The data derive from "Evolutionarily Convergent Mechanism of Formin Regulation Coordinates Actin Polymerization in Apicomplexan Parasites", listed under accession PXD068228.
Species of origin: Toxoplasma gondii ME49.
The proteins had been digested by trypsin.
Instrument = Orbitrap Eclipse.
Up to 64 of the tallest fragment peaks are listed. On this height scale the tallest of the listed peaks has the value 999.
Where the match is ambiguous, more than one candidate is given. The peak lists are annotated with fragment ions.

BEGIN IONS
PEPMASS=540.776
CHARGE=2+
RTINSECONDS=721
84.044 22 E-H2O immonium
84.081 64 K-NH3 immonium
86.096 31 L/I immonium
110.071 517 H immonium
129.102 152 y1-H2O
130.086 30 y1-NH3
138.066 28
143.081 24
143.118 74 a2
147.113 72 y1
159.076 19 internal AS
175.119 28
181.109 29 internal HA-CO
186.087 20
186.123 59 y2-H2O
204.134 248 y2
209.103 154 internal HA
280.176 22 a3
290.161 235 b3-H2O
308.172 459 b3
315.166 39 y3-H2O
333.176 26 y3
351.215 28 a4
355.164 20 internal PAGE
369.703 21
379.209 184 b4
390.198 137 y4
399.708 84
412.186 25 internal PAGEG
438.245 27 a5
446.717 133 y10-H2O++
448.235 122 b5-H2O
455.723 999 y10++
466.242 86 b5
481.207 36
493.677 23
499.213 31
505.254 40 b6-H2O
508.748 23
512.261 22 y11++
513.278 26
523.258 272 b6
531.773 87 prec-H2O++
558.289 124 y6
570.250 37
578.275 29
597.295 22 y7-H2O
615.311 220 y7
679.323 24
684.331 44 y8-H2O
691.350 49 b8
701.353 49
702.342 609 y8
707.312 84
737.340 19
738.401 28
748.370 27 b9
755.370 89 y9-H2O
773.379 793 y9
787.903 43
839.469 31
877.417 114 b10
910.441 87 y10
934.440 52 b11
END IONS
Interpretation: GLHASGPAGEGK
Match confidence: secure
Other candidates: none found
Calculated mass: 1079.5360 Da
Bonds covered: 10 of 11
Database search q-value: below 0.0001
Organism: Toxoplasma gondii
Order not shown by the fragments: P7-A8